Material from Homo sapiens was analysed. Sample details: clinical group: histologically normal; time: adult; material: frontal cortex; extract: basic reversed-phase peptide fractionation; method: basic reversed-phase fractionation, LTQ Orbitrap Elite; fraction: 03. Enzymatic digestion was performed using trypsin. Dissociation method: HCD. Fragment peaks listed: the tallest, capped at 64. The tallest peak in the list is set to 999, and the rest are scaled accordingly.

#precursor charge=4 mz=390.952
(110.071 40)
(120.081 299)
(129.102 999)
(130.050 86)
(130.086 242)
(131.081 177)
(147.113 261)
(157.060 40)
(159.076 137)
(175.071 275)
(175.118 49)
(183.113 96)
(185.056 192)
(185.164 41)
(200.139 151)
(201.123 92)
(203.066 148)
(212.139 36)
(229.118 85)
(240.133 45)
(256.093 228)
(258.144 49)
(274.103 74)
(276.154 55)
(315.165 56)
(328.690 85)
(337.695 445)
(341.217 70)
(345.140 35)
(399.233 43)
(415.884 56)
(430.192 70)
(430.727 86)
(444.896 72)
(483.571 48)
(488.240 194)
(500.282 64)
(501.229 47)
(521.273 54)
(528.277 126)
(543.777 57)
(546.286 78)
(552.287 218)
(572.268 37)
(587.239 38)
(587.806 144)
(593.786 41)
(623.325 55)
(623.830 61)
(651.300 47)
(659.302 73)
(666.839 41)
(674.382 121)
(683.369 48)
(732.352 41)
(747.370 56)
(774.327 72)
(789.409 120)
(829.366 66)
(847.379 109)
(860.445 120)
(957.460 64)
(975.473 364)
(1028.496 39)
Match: LDSAAKDADERIEK (99%)
Modifications: none; Chemical formula: C64H109N19O26; Theoretical neutral mass: 1559.7791 Da; Share of listed intensity explained: 77%; Backbone bonds with an ion: 10 of 13; Source protein: Dynactin subunit 1 (DCTN1, Q14203); Residues the ladder does not order: L1-D2, E10-I12
Marked peaks:
| m/z | ion |
|---|---|
| 129.102 | y1-H2O |
| 130.086 | y1-NH3 |
| 131.081 | int. SA-CO |
| 147.113 | y1 |
| 159.076 | int. SA |
| 175.071 | int. DS-CO |
| 185.056 | int. DS-H2O |
| 200.139 | int. AK |
| 201.123 | a2 |
| 203.066 | int. DS |
| 229.118 | b2 |
| 256.093 | int. DSA-H2O |
| 258.144 | y2-H2O |
| 274.103 | int. DSA |
| 276.154 | y2 |
| 315.165 | int. AKD |
| 328.690 | y5-H2O^2+ |
| 337.695 | y5^2+ |
| 345.140 | int. DSAA |
| 399.233 | int. ERI |
| 415.884 | y11^3+ |
| 430.192 | int. KDAD |
| 430.727 | y7^2+ |
| 444.896 | y12^3+ |
| 488.240 | y8^2+ |
| 528.277 | int. ERIE |
| 543.777 | y9-NH3^2+ |
| 552.287 | y9^2+ |
| 587.806 | y10^2+ |
| 623.325 | y11^2+ |
| 623.830 | y11^2+ M+1 |
| 666.839 | y12^2+ |
| 674.382 | y5 |
| 789.409 | y6 |
| 860.445 | y7 |
| 957.460 | y8-H2O |
| 975.473 | y8 |